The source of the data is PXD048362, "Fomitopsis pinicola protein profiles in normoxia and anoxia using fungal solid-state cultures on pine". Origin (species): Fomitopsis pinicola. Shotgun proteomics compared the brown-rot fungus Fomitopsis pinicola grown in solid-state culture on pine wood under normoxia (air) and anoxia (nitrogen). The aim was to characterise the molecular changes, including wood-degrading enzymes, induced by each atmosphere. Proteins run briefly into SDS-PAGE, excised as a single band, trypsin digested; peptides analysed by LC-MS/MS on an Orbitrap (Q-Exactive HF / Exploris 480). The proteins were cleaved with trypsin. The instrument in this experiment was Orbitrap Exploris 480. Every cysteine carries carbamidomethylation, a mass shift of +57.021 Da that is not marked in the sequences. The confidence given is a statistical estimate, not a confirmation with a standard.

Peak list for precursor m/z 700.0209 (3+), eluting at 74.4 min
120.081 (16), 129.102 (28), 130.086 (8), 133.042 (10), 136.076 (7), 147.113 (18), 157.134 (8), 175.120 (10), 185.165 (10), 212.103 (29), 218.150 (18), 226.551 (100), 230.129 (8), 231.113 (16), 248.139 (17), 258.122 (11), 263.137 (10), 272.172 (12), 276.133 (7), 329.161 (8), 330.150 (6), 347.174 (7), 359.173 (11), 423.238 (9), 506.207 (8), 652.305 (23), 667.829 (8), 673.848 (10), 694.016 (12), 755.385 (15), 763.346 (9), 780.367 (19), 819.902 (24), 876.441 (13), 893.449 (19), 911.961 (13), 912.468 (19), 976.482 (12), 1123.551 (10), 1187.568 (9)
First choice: QFAIEYSGVRPDIMCIAK
Conf.: 90%
PTMs: only the fixed ones | Calculated monoisotopic mass: 2097.0387 Da
Peak annotations:
* 147.113 = y1 +K
* 218.150 = y2 +A
* 673.848 = y12^2
* 755.385 = y13^2 +Y
* 819.902 = y14^2 +E
* 876.441 = y15^2 +I
* 911.961 = y16^2 +A
* 276.133 = b2 +QF
* 347.174 = b3 +A
* 976.482 = b17^2
* 129.102 = y1-18
* 130.086 = y1-17
* 258.122 = b2-18
* 329.161 = b3-18
* 248.139 = a2
* 694.016 = parent-18^3
* 120.081 = F immonium
* 133.042 = C(cam) immonium
* 136.076 = Y immonium
* 912.468 = y16^2 13C